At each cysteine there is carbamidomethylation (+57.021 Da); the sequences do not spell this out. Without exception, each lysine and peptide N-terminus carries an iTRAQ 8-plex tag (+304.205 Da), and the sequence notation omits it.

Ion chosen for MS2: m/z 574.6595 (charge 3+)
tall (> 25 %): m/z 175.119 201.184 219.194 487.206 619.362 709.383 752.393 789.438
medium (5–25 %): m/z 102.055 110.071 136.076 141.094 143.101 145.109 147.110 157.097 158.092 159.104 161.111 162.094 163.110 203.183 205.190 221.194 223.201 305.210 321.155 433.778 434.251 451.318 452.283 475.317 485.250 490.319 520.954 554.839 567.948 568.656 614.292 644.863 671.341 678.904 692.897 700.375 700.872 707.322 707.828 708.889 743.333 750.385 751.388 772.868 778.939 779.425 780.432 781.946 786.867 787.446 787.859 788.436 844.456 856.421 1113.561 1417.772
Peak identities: y1 at 175.12; y3 at 485.25; y4 at 614.29; y5 at 743.33; y6 at 856.42; y7^2+ at 644.86; b1 at 434.25; b2^2+ at 433.78; b3^2+ at 490.32; b4^2+ at 554.84; b5^2+ at 619.36; b6^2+ at 692.90; y1-17 at 158.09; y2-17 at 321.16; prec-18^3+ at 568.66; imm E at 102.06; imm Y at 136.08; whole tag at 305.21
Proposed peptide: EKLEEFYR 0.99
Modifications: only the fixed ones
Theoretical neutral mass: 1720.9609 Da
Precursor mass error: -2.5 ppm
Bonds covered: 7 of 7
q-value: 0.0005
Protein match: Nuclear transcription factor Y subunit (PTTT1_LOCUS22932, A0A8J9X3Y4)
Stretches of unproven order: none

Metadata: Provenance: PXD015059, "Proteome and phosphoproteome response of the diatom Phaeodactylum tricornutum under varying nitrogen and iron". The sample material stems from Phaeodactylum tricornutum. The sample: material: cells. The proteins were cleaved with trypsin. Instrument: LTQ Orbitrap Velos.